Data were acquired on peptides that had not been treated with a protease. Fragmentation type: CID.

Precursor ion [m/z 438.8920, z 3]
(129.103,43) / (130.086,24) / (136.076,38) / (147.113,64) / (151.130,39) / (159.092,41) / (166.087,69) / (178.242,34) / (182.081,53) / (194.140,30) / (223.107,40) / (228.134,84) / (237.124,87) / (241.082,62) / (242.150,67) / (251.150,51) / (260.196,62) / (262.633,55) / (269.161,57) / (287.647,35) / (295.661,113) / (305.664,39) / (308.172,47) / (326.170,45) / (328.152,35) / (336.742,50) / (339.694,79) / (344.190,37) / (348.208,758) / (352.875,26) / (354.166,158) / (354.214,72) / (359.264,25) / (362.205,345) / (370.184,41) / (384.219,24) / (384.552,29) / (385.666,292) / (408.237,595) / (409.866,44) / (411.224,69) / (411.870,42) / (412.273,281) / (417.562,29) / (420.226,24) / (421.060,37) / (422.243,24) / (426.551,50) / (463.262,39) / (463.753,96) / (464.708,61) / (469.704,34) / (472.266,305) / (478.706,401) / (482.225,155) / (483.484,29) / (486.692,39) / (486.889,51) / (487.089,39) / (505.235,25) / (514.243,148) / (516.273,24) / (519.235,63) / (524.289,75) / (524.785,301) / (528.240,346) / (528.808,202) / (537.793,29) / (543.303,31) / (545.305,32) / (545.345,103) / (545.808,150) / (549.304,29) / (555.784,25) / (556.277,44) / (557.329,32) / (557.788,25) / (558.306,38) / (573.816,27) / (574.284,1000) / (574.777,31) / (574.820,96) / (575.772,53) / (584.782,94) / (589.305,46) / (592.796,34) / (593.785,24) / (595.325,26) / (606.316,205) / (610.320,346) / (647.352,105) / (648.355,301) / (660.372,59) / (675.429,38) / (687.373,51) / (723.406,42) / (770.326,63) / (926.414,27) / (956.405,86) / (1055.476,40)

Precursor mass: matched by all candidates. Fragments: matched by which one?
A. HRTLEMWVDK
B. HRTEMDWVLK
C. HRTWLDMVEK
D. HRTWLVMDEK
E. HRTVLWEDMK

B, HRTEMDWVLK. Looking at matched b and y ions, we get 3 for A, 15 for B, 3 for C, 3 for D and 3 for E.

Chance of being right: 99%
Explained peaks: {"y1-H2O": 129.103, "y1-NH3": 130.086, "y1": 147.113, "immonium W": 159.092, "y2": 260.196, "b4²⁺": 262.633, "b5²⁺": 328.152, "y3": 359.264, "b6²⁺": 385.666, "b7-H2O²⁺": 469.704, "b7²⁺": 478.706, "b8-H2O²⁺": 519.235, "b8²⁺": 528.240, "y4": 545.345, "b9-H2O²⁺": 575.772, "b9²⁺": 584.782, "y9²⁺": 589.305, "y5": 660.372, "b6": 770.326, "b7": 956.405, "b8": 1055.476}